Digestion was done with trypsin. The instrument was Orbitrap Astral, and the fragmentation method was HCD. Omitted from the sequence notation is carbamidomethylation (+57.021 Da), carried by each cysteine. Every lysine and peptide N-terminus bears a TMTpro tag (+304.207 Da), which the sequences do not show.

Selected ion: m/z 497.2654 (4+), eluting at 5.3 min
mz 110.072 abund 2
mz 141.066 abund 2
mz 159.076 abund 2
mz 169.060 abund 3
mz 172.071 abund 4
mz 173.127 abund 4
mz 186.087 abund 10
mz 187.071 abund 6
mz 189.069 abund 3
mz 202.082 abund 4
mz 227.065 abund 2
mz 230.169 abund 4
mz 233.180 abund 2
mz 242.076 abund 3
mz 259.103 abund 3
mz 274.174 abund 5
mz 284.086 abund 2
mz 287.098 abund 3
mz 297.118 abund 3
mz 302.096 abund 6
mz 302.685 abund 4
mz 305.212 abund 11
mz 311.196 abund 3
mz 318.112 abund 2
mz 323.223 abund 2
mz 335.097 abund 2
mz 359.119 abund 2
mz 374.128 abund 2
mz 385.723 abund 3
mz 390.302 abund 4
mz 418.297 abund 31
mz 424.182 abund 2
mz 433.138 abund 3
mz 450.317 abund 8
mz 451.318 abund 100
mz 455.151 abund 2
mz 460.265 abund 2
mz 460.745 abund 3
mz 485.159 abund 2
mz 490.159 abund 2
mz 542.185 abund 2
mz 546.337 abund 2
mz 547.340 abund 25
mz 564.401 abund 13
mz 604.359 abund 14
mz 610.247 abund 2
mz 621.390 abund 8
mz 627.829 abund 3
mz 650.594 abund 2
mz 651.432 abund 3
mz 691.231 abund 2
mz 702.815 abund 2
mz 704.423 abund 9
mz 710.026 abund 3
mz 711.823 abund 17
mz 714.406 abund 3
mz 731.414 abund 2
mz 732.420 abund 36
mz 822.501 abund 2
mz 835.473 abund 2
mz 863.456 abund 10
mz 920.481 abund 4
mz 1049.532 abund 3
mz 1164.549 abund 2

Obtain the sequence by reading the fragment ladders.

With m/z 497.2654 and charge 4+, the precursor has a neutral mass of 1985.032 Da.

y series (read from the C-terminus; start 19.018, water plus a proton):
y1 451.318: +432.300 = K(+304.21)
y2 564.401: +113.083 = L/I
y3 651.432: +87.031 = S
y5 822.501: +171.069 = a gap, perhaps G + N
What is left from the last y ion to MH+: 1163.54 = unidentified residues

b ladder, starting at 1.007 for a proton, read from the N-terminus:
b1 418.297: +417.290 = L/I with the terminal +304.21
b2 547.340: +129.043 = E
b3 604.359: +57.019 = G
b4 732.420: +128.061 = Q
b5 863.456: +131.036 = M
b6 920.481: +57.025 = G
b7 1049.532: +129.051 = E
b8 1164.549: +115.017 = D

Together the steps give LEGQMGED(171.069 Da)SLK, with each open stretch written as its mass. Any L could be I.

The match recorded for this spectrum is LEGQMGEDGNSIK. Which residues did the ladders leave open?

The gap of 171.069 is GN, calculated 171.064.
Peptide mass: 1985.038 Da (calculated).

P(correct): 0.99
Peak annotations: 159.076 = int. EG-CO, 169.060 = int. EG-H2O, 172.071 = int. GN, 186.087 = int. GQ, 187.071 = int. EG, 189.069 = int. MG, 202.082 = int. NS, 259.103 = int. GNS, 284.086 = int. GED-H2O, 287.098 = int. DGN, 302.096 = int. GED, 305.212 = whole tag, 318.112 = int. MGE, 359.119 = int. GEDG, 374.128 = int. DGNS, 390.302 = a(1)+, 418.297 = b(1)+, 433.138 = int. MGED, 451.318 = y(1)+, 460.265 = y(6)-H2O++, 547.340 = b(2)+, 564.401 = y(2)+, 604.359 = b(3)+, 651.432 = y(3)+, 704.423 = a(4)+, 714.406 = b(4)-H2O+, 732.420 = b(4)+, 822.501 = y(5)+, 863.456 = b(5)+, 920.481 = b(6)+, 1049.532 = b(7)+, 1164.549 = b(8)+